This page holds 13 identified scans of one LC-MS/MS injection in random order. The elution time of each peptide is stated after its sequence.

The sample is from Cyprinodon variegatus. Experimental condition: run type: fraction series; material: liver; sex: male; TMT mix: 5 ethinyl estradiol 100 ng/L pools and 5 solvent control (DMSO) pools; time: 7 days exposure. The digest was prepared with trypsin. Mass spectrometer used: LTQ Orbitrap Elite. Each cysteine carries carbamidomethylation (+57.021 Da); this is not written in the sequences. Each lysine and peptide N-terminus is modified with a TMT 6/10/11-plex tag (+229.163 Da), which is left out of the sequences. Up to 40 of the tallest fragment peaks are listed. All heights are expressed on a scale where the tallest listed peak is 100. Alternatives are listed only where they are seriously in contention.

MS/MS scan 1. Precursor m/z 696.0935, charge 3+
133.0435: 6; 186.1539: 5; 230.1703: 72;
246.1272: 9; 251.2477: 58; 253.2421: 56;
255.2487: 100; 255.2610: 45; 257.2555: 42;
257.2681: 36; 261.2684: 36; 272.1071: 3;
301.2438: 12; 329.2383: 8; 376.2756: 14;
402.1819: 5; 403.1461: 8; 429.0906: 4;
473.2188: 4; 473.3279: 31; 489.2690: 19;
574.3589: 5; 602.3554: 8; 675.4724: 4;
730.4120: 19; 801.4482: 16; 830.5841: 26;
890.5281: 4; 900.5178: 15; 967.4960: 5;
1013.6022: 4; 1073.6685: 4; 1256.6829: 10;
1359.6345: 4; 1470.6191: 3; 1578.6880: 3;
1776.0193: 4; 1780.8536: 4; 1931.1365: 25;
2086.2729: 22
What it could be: {"VCIQAVLQDKPK": "99%"}
Assignments: 133.0435 (immonium C(cam)); 230.1703 (whole tag); 301.2438 (a1); 329.2383 (b1); 376.2756 (y1); 402.1819 (CIQ internal); 473.2188 (CIQA internal); 473.3279 (y2); 489.2690 (b2); 574.3589 (a3); 602.3554 (b3); 730.4120 (b4); 801.4482 (b5); 830.5841 (y3); 900.5178 (b6); 1013.6022 (b7); 1073.6685 (y5); 1256.6829 (b9); 2086.2729 (parent)
tR = 117.3 min

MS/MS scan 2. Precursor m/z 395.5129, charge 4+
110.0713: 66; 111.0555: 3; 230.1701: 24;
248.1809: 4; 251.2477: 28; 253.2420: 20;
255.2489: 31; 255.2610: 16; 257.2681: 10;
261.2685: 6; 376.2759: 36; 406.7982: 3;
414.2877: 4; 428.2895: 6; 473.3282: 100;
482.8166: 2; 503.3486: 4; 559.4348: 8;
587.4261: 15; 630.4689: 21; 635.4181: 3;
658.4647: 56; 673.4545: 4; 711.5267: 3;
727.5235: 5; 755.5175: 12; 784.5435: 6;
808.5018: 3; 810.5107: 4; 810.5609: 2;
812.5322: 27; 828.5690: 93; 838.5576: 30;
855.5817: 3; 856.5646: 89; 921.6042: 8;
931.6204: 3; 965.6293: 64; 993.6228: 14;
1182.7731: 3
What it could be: {"KAPTHLPK": "99%"}
Assignments: 110.0713 (immonium H); 230.1701 (whole tag); 376.2759 (y1); 473.3282 (y2); 559.4348 (a1); 587.4261 (b1); 630.4689 (a2); 658.4647 (b2); 727.5235 (a3); 755.5175 (b3); 828.5690 (a4); 838.5576 (b4-H2O); 856.5646 (b4); 965.6293 (a5); 993.6228 (b5)
tR = 54.5 min

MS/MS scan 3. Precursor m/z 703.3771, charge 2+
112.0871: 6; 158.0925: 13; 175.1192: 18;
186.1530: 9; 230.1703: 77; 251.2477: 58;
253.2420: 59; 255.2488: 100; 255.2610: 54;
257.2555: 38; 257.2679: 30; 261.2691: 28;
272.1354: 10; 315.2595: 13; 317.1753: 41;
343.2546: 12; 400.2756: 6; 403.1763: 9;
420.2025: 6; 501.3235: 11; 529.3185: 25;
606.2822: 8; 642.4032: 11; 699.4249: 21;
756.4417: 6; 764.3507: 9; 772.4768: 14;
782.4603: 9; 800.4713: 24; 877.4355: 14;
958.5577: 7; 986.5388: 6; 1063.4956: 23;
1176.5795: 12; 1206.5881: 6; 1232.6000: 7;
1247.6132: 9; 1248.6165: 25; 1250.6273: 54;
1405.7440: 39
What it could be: {"LGELGTWMGGR": "99%"}
Assignments: 112.0871 (immonium R-NH3); 158.0925 (y1-NH3); 175.1192 (y1); 230.1703 (whole tag); 272.1354 (y3-NH3); 315.2595 (a1); 343.2546 (b1); 400.2756 (b2); 403.1763 (y4-NH3); 420.2025 (y4); 501.3235 (a3); 529.3185 (b3); 606.2822 (y5); 642.4032 (b4); 699.4249 (b5); 764.3507 (y7); 772.4768 (a6); 782.4603 (b6-H2O); 800.4713 (b6); 877.4355 (y8); 1063.4956 (y10); 1405.7440 (parent)
tR = 140.2 min

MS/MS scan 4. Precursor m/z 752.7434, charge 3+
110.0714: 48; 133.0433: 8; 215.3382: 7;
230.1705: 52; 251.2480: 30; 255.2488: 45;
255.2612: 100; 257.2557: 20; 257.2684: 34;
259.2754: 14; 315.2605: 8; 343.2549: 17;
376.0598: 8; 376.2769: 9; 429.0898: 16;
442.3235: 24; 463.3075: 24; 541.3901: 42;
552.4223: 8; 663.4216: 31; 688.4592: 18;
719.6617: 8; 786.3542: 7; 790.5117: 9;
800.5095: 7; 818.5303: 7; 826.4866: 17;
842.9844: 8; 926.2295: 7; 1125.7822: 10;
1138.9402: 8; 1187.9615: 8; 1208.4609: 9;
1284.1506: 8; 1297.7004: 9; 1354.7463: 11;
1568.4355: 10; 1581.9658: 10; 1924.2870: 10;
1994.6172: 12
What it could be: {"LVVFTSQECHYSISK": "99%"}
Assignments: 110.0714 (immonium H); 133.0433 (immonium C(cam)); 230.1705 (whole tag); 315.2605 (a1); 343.2549 (b1); 376.2769 (y1); 442.3235 (b2); 463.3075 (y2); 541.3901 (b3); 663.4216 (y4); 688.4592 (b4); 826.4866 (y5)
tR = 118.6 min

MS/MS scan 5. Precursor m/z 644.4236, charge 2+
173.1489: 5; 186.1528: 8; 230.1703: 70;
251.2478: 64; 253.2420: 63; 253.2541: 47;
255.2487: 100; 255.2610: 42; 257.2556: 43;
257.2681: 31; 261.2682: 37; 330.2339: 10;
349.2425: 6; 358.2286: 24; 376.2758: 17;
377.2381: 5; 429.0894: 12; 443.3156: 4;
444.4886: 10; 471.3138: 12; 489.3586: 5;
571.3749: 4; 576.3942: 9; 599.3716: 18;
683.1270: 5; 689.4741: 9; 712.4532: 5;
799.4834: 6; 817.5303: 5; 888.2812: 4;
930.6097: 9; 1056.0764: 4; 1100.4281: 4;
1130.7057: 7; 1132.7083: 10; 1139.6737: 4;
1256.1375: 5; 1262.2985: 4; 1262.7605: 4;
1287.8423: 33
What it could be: {"QLQLSLK": "99%"}
Assignments: 230.1703 (whole tag); 330.2339 (a1); 358.2286 (b1); 376.2758 (y1); 443.3156 (a2); 471.3138 (b2); 489.3586 (y2); 571.3749 (a3); 576.3942 (y3); 599.3716 (b3); 689.4741 (y4); 712.4532 (b4); 799.4834 (b5); 817.5303 (y5); 930.6097 (y6); 1287.8423 (parent)
tR = 111.7 min

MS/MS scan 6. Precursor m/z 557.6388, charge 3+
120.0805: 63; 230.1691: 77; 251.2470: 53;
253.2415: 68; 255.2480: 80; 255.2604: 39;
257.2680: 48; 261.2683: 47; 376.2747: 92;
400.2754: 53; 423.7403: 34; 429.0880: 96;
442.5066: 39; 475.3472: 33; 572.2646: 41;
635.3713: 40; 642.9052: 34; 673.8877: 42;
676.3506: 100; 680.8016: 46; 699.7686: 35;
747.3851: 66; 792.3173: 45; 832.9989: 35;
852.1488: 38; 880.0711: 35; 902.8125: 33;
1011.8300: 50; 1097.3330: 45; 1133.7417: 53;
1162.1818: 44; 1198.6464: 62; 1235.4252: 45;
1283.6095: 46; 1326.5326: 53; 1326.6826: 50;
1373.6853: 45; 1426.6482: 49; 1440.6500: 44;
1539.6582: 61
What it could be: {"GLM(ox)EAFAACVK": "99%"}
Assignments: 120.0805 (immonium F); 230.1691 (whole tag); 376.2747 (y1); 400.2754 (b2); 475.3472 (y2); 635.3713 (y3); 676.3506 (b4); 747.3851 (b5)
tR = 133.4 min

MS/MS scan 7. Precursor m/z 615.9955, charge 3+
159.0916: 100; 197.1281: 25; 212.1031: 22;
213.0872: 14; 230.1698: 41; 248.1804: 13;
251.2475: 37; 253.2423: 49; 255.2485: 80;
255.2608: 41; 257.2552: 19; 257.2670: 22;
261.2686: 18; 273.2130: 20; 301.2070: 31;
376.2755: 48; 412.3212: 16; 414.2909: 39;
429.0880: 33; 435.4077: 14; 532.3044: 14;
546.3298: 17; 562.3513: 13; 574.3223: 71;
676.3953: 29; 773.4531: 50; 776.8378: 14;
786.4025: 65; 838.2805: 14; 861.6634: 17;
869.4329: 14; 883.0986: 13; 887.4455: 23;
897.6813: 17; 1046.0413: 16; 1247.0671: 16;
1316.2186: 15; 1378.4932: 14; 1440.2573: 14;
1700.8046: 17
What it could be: {"ALCPDTWPNWK": "99%"}
Assignments: 159.0916 (immonium W); 212.1031 (PN internal); 213.0872 (PD internal); 230.1698 (whole tag); 273.2130 (a1); 301.2070 (b1); 376.2755 (y1); 414.2909 (b2); 546.3298 (a3); 562.3513 (y2); 574.3223 (b3); 676.3953 (y3); 773.4531 (y4); 786.4025 (b5); 869.4329 (b6-H2O); 887.4455 (b6)
tR = 139.7 min

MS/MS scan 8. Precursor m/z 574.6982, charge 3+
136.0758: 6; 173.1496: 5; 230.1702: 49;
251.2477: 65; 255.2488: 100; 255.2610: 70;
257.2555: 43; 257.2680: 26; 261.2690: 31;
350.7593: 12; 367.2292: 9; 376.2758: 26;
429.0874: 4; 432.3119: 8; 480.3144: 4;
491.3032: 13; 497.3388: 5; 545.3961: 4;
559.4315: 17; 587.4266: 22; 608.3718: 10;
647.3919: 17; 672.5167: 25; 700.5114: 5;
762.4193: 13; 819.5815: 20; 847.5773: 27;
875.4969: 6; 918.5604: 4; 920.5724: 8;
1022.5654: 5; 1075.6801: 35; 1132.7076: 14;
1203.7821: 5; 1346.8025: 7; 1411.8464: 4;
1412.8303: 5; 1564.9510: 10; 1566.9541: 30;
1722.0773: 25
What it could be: {"KIFLDGVDK": "99%"}
Assignments: 230.1702 (whole tag); 350.7593 (b2++); 376.2758 (y1); 491.3032 (y2); 559.4315 (a1); 587.4266 (b1); 647.3919 (y4); 672.5167 (a2); 700.5114 (b2); 762.4193 (y5); 819.5815 (a3); 847.5773 (b3); 875.4969 (y6); 1022.5654 (y7); 1075.6801 (b5); 1132.7076 (b6); 1346.8025 (b8); 1722.0773 (parent)
tR = 108.3 min

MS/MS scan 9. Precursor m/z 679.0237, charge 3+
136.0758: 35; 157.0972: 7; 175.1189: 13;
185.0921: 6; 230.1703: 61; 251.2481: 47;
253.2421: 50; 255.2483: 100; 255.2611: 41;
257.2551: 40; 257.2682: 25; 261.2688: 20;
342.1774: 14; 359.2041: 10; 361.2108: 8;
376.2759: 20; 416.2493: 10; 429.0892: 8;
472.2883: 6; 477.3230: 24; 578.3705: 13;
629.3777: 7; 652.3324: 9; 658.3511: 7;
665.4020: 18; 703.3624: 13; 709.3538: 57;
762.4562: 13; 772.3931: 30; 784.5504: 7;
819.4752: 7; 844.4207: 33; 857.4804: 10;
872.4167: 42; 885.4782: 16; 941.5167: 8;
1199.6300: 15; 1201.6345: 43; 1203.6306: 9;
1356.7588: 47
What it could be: {"MFGSGYVSTGGPSTTK": "99%"}
Assignments: 136.0758 (immonium Y); 230.1703 (whole tag); 361.2108 (b1); 376.2759 (y1); 477.3230 (y2); 578.3705 (y3); 652.3324 (b4); 665.4020 (y4); 709.3538 (b5); 762.4562 (y5); 819.4752 (y6); 844.4207 (a6); 872.4167 (b6)
tR = 109.9 min

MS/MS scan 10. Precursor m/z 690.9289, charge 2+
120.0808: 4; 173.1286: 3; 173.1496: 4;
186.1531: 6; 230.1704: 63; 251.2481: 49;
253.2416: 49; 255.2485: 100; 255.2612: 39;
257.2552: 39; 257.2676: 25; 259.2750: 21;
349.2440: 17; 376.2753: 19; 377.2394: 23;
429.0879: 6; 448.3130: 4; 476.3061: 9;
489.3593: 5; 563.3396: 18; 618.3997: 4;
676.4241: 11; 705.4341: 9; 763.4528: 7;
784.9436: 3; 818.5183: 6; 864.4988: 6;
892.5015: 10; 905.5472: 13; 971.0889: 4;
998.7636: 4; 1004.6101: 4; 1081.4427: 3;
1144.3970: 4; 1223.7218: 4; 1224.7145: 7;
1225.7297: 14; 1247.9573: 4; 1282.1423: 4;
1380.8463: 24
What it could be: {"FVSLSEIK": "99%"}
Assignments: 120.0808 (immonium F); 230.1704 (whole tag); 349.2440 (a1); 376.2753 (y1); 377.2394 (b1); 448.3130 (a2); 476.3061 (b2); 489.3593 (y2); 563.3396 (b3); 618.3997 (y3); 676.4241 (b4); 705.4341 (y4); 763.4528 (b5); 818.5183 (y5); 864.4988 (a6); 892.5015 (b6); 905.5472 (y6); 1004.6101 (y7); 1380.8463 (parent)
tR = 130.6 min

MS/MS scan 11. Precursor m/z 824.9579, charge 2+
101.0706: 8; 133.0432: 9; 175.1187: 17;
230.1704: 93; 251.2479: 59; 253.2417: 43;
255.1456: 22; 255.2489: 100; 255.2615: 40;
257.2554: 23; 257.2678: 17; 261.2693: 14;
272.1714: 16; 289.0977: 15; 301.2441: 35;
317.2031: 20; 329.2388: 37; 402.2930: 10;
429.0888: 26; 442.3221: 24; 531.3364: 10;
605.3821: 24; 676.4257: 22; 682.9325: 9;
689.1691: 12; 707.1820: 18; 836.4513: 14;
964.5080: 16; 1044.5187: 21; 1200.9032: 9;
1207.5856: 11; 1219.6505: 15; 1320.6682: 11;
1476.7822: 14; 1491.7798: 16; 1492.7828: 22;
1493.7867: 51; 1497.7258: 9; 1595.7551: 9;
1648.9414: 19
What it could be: {"VLYACQLTAQPR": "99%"}
Assignments: 101.0706 (immonium Q); 133.0432 (immonium C(cam)); 175.1187 (y1); 230.1704 (whole tag); 255.1456 (y2-NH3); 272.1714 (y2); 301.2441 (a1); 329.2388 (b1); 442.3221 (b2); 605.3821 (b3); 676.4257 (b4); 836.4513 (b5); 964.5080 (b6); 1044.5187 (y9); 1207.5856 (y10); 1320.6682 (y11)
tR = 106.1 min

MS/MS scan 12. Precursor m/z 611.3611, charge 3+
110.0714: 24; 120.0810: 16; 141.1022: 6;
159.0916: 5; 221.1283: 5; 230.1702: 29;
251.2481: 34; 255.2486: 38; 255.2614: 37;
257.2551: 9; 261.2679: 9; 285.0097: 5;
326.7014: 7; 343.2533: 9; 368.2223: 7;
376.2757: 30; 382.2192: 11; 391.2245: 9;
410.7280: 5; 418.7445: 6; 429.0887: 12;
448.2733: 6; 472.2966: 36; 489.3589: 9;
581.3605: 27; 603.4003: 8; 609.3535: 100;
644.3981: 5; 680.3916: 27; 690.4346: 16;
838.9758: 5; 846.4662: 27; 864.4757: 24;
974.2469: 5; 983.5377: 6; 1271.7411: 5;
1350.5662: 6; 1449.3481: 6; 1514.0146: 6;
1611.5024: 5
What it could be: {"LEHATTFLSNLK": "99%"}
Assignments: 110.0714 (immonium H); 120.0810 (immonium F); 230.1702 (whole tag); 343.2533 (b1); 376.2757 (y1); 382.2192 (b5-H2O++); 391.2245 (b5++); 472.2966 (b2); 489.3589 (y2); 581.3605 (a3); 603.4003 (y3); 609.3535 (b3); 680.3916 (b4); 690.4346 (y4); 864.4757 (b6-H2O)
tR = 123.2 min

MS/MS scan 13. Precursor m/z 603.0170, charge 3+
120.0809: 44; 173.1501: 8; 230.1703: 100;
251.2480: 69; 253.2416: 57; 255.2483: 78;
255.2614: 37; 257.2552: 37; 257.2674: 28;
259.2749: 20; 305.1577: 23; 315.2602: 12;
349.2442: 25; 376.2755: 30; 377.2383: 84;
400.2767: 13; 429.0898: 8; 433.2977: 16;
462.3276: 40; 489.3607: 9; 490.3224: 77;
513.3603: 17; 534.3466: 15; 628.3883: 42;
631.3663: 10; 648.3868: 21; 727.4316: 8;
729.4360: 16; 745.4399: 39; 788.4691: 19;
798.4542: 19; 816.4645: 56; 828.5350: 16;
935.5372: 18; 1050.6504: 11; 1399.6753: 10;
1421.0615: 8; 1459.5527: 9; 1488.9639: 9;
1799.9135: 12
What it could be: {"LGLDTSFVPNTGK": "99%"}
Assignments: 120.0809 (immonium F); 230.1703 (whole tag); 315.2602 (a1); 376.2755 (y1); 400.2767 (b2); 433.2977 (y2); 513.3603 (b3); 534.3466 (y3); 628.3883 (b4); 631.3663 (y4-NH3); 648.3868 (y4); 727.4316 (y5-H2O); 729.4360 (b5); 745.4399 (y5); 788.4691 (a6); 798.4542 (b6-H2O); 816.4645 (b6)
tR = 134.4 min